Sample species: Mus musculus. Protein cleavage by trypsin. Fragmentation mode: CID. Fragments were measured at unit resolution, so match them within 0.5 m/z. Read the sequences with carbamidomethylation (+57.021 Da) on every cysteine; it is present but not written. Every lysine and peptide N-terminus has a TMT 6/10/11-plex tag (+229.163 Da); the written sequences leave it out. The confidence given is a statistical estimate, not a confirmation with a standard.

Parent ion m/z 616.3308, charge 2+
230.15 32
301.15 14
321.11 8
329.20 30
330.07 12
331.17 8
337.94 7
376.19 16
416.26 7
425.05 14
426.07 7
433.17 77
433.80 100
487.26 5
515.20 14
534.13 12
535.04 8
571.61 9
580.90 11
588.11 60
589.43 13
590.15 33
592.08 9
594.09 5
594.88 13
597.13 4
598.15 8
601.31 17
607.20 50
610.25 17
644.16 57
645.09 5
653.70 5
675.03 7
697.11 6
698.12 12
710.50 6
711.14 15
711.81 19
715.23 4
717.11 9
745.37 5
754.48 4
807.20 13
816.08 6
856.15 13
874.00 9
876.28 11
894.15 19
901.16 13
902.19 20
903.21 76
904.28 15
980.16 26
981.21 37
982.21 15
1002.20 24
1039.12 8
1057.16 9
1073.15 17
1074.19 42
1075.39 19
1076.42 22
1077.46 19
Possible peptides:
#1 VSVEYSYR	0.99
Share of listed intensity explained: 33% | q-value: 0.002 | Observed mass: 1230.647 Da | Order taken from the database: Y7-R8
Interpreted peaks:
y2	337.94
y3	425.05
y4	588.11
y5	717.11
y6	816.08
y7	903.21
b1	329.20
b2	416.26
b3	515.20
b4	644.16
b5	807.20
y2-NH3	321.11
b6-H2O	876.28
a1	301.15
a3	487.26
precursor-H2O++	607.20
b4 M+1	645.09
y7 M+1	904.28